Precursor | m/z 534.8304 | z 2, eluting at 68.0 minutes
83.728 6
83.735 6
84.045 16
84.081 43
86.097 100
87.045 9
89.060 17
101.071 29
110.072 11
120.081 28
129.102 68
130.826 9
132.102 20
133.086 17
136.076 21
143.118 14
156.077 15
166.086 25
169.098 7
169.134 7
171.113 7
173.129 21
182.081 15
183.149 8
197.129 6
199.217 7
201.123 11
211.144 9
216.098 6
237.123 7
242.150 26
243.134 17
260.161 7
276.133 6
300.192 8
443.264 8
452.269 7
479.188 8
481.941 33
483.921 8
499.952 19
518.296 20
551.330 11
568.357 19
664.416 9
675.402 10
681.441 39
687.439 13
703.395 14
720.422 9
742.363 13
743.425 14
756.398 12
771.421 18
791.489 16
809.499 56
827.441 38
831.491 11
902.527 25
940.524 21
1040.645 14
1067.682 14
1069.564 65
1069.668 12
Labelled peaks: [(84.05, "immonium Q-NH3"), (86.10, "immonium L/I"), (101.07, "immonium Q"), (132.10, "y1"), (143.12, "a2"), (171.11, "b2"), (242.15, "y2-H2O"), (243.13, "y2-NH3"), (260.16, "y2"), (551.33, "b6-NH3"), (568.36, "b6"), (664.42, "b7-NH3"), (681.44, "b7"), (791.49, "b8-H2O"), (809.50, "b8")]
Call: VARAAVLQQL (moderate, 70%) / QVRAILQQL (very low, 10%) / QRIGILQQL (very low, 10%)
More than one sequence is compatible with the scan.
Precursor neutral mass: 1067.646 Da

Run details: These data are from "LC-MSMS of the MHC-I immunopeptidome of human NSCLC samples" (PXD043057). Source species: Homo sapiens. Sample conditions: material: lung tumor tissue; clinical group: non-small cell lung carcinoma; extract: MHC class I immunoprecipitation (W6/32), eluted peptides. The peptides were measured without protease digestion. The instrument in this experiment was orbitrap.